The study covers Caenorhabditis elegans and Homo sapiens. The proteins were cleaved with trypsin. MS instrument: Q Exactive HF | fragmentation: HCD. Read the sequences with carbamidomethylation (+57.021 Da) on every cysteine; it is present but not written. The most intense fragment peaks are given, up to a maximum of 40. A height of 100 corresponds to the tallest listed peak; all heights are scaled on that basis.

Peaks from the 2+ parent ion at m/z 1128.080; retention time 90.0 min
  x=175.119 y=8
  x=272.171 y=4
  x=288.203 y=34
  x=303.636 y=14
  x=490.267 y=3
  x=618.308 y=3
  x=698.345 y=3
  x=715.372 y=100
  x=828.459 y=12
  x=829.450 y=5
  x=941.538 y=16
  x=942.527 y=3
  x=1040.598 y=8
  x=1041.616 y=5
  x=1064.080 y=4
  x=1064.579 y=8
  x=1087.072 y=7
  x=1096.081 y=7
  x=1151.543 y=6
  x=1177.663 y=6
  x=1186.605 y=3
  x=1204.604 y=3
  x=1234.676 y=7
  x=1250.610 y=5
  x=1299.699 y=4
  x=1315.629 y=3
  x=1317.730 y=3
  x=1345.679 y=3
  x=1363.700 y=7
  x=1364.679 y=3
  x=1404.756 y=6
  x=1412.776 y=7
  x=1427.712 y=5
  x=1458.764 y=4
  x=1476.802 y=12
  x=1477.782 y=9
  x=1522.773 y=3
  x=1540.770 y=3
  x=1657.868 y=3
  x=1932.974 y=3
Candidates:
* EIGGLGM[+15.9949]LSM[+15.9949]GHVLIPQSDLR - 0.45
* ELGGLGM[+15.9949]LSM[+15.9949]GHVLIPQSDLR - 0.45
The sequence fits with Ile and with Leu.
Fragment matches for the leading candidate: 175.12 [y1] | 288.20 [y2] | 490.27 [y4] | 715.37 [y6] | 828.46 [y7] | 941.54 [y8] | 1040.60 [y9] | 1177.66 [y10] | 1234.68 [y11] | 1427.71 [b14] | 1540.77 [b15] | 698.35 [y6-NH3] | 1317.73 [y12-CH4SO] | 1363.70 [y12-H2O] | 1364.68 [y12-NH3] | 1404.76 [y13-CH4SO] | 1151.54 [b12-CH4SO] | 1250.61 [b13-CH4SO] | 1522.77 [b15-H2O] | 1096.08 [prec-CH4SO++]